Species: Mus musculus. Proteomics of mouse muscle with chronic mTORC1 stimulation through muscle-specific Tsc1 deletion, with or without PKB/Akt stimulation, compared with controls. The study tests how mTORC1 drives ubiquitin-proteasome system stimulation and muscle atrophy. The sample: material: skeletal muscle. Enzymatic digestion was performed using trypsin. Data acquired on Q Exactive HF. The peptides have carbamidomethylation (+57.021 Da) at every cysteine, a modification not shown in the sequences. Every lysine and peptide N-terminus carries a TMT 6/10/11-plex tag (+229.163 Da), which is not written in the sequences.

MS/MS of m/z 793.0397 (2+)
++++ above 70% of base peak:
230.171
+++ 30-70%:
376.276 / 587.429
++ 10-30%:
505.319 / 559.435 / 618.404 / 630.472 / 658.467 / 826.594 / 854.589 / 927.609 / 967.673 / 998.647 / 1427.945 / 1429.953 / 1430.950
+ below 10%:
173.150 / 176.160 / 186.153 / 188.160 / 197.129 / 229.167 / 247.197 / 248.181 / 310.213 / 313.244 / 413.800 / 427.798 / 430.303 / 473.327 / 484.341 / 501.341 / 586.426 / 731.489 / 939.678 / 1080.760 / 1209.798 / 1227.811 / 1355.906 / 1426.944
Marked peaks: y1 = 376.276 | y2 = 505.319 | y3 = 618.404 | y4 = 731.489 | y6 = 927.609 | y7 = 998.647 | b1 = 587.429 | b2 = 658.467 | b4 = 854.589 | b4^2 = 427.798 | b5 = 967.673 | b5^2 = 484.341 | b6 = 1080.760 | b7 = 1209.798 | a1 = 559.435 | a2 = 630.472 | a4 = 826.594 | a5 = 939.678 | PV internal = 197.129 | PVI internal = 310.213 | cleaved tag = 230.171
Suggested sequence: KAPVILEK, secure, 99%
Error: +4.1 ppm | Bond coverage: 6 of 7 | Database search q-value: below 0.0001 | Organism: Mus musculus | Residues whose order the peaks leave open: P3-V4